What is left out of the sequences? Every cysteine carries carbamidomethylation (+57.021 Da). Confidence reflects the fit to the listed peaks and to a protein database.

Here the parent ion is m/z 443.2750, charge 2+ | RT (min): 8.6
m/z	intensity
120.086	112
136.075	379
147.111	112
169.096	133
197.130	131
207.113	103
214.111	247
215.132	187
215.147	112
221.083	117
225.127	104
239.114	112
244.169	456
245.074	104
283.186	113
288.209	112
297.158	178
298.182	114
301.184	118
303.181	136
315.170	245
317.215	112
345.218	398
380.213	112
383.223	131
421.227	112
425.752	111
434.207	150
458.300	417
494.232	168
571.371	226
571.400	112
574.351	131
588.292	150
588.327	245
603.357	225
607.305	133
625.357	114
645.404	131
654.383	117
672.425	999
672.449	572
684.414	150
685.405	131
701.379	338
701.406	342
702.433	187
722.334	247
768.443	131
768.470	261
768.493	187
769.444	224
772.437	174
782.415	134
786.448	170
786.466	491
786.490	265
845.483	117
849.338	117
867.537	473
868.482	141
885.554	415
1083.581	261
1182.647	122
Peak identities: y1 +K at 147.111, y2 +P at 244.169, y3 +T at 345.218, y4 +I at 458.300, y5 +L at 571.371, y6 +T at 672.425, y7 +N at 786.466, b3 +VNT at 315.170, y7-H2O at 768.470, y7-NH3 at 769.444, b3-H2O at 297.158, b6-NH3 at 625.357
Putative IDs:
1. VNTLITPK, probability 99%
Molecular formula: C40H72N10O12 | Theoretical neutral mass: 884.5331 Da | Mass error: +2.6 ppm | Share of listed intensity explained: 31% | Cleavages seen: 7 of 7 | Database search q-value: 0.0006 | Order not shown by the fragments: none

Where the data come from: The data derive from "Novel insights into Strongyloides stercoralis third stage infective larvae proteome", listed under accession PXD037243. Biological source: Strongyloides stercoralis. Sample conditions: material: infective third-stage larvae (iL3); time: 3 days agar plate culture; extract: RapiGest SF in TEAB lysate, tryptic digest. Digested with trypsin. Instrument of acquisition: TripleTOF 5600.